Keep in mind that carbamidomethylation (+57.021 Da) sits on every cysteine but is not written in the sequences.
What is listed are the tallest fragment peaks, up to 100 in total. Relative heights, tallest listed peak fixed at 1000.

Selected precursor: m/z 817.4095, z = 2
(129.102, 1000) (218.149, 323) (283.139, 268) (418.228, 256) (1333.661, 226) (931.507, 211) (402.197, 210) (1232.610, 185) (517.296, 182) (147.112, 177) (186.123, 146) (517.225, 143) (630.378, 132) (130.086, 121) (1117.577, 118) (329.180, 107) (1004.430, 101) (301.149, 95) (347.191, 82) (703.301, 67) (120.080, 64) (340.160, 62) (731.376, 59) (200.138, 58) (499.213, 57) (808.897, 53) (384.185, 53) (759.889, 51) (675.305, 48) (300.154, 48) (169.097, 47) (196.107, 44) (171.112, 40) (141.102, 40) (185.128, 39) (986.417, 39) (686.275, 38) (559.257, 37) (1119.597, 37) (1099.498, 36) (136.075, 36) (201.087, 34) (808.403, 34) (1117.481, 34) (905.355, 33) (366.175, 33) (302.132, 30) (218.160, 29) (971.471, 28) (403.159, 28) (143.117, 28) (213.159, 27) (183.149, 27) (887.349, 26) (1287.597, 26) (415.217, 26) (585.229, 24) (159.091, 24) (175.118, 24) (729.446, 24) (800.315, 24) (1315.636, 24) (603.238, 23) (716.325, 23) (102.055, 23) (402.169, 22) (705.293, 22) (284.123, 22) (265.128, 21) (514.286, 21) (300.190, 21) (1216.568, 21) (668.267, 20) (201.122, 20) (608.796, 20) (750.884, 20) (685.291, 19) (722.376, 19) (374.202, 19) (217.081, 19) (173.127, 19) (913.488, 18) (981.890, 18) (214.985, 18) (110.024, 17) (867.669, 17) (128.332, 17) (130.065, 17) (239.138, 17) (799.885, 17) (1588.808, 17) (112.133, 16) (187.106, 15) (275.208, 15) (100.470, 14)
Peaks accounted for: 129.102 is y1-H2O+; 218.149 is y2+; 283.139 is b3-H2O+; 418.228 is y4+; 1333.661 is y12+; 931.507 is y9+; 402.197 is b4+; 1232.610 is y11+; 517.296 is y5+; 147.112 is y1+; 186.123 is internal GK; 517.225 is b5+; 630.378 is y6+; 130.086 is y1-NH3+; 1117.577 is y10+; 329.180 is y3-H2O+; 1004.430 is b9+; 301.149 is b3+; 347.191 is y3+; 703.301 is b6+; 731.376 is y13++; 200.138 is y2-H2O+; 499.213 is b5-H2O+; 808.897 is precursor-NH3++; 384.185 is b4-H2O+; 759.889 is y14++; 675.305 is a6+; 300.154 is internal VAE; 169.097 is internal SV-H2O; 171.112 is internal VA; 986.417 is b9-H2O+; 686.275 is b6-NH3+; 559.257 is b10++; 1099.498 is b10-H2O+; 201.087 is internal AE; 808.403 is precursor-H2O++; 905.355 is b8+; 302.132 is internal DSV; 403.159 is internal TDW; 143.117 is internal VA-CO; 213.159 is internal VI; 887.349 is b8-H2O+; 415.217 is internal DSVI; 159.091 is Imm-W; 729.446 is y7+; 800.315 is b7-H2O+; 1315.636 is y12-H2O+; 102.055 is Imm-E; 284.123 is b3-NH3+; 300.190 is internal SVI; 1216.568 is b11+; 201.122 is y2-NH3+; 608.796 is b11++; 750.884 is y14-H2O++; 685.291 is b6-H2O+; 722.376 is y13-H2O++; 374.202 is a4+; 217.081 is internal TD; 913.488 is y9-H2O+; 187.106 is internal SV
Suggested sequence: DGKTDWDSVIVAEAK (prob. 99%)
Chemical formula: C71H112N18O26 | Explained intensity: 86% | Bonds covered: 13 of 14 | Observed mass: 1632.804 Da

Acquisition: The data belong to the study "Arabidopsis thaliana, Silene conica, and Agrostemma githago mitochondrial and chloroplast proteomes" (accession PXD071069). The study asks how loss of mitochondrial tRNA and ribosomal protein genes has reshaped the mitochondrial translation machinery, by comparing proteomes of purified mitochondria, purified chloroplasts and total leaf tissue across flowering plants with different mitochondrial gene content. Two biological replicates were taken per species and sample type. This subset holds the Arabidopsis thaliana purified chloroplast replicates. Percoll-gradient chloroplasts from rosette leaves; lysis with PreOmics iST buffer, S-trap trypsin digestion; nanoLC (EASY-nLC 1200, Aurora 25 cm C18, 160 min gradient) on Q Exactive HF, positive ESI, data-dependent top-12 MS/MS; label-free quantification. The sample: organism: Arabidopsis thaliana; strain: Col-0; material: purified chloroplasts from rosette leaves; time: about 9 weeks after sowing; medium: potting mix, short day (10 h light); extract: PreOmics iST lysis, S-trap tryptic digest. enzyme=trypsin. Precursors were fragmented using HCD; instrument: Q Exactive HF.